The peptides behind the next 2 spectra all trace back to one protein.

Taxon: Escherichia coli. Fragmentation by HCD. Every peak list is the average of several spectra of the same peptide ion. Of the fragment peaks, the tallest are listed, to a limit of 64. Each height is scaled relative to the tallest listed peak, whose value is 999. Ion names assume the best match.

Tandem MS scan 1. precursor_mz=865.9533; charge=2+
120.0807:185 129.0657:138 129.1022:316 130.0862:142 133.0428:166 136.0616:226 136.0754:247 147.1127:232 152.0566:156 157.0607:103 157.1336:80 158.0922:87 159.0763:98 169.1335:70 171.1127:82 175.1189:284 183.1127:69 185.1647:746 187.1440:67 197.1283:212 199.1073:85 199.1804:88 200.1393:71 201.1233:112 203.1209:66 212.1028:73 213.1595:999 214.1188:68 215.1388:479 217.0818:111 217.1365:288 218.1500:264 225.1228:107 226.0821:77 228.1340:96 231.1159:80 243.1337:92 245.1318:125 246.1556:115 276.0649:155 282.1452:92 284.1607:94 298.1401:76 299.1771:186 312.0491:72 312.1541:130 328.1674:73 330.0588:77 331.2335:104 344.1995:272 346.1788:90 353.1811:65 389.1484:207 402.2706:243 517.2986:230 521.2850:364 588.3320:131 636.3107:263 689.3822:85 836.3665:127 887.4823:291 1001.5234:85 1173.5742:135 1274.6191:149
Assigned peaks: 129.1022 [y1-H2O], 130.0862 [y1-NH3], 147.1127 [y1], 185.1647 [a2], 200.1393 [y2-H2O], 201.1233 [y2-NH3], 213.1595 [b2], 218.1500 [y2], 328.1674 [int. MLT-H2O], 331.2335 [y3], 344.1995 [b3], 346.1788 [int. MLT], 402.2706 [y4], 517.2986 [y5], 588.3320 [y6], 689.3822 [y7], 887.4823 [y9], 1001.5234 [y10], 1173.5742 [y12], 1274.6191 [y13]
ID: LVMLTGDNPTTAN[Deamidated]AIAK
Match confidence: high, 99%

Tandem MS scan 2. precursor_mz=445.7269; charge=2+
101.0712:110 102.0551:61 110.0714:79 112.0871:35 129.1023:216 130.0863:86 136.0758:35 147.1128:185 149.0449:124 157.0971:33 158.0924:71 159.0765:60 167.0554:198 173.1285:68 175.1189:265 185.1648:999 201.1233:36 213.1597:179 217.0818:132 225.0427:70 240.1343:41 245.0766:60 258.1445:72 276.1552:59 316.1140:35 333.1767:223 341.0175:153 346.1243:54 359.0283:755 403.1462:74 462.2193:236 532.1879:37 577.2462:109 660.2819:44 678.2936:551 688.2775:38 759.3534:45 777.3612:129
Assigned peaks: 102.0551 [immonium E], 129.1023 [y1-H2O], 130.0863 [y1-NH3], 147.1128 [y1], 173.1285 [int. VT-CO], 185.1648 [a2], 201.1233 [int. VT], 213.1597 [b2], 217.0818 [int. TD], 245.0766 [int. DE], 258.1445 [y2-H2O], 276.1552 [y2], 316.1140 [int. EGE], 333.1767 [y3], 346.1243 [int. TDE], 403.1462 [int. TDEG], 462.2193 [y4], 577.2462 [y5], 660.2819 [y6-H2O], 678.2936 [y6], 759.3534 [y7-H2O], 777.3612 [y7]
ID: LVTDEGEK
Match confidence: high, 99%

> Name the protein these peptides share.
Copper-exporting P-type ATPase (copA, Q59385).

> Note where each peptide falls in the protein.
LVTDEGEK (327-334), LVMLTGDNPTTANAIAK (669-685).

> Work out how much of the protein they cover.
That is 25 of 834 residues, so 3%.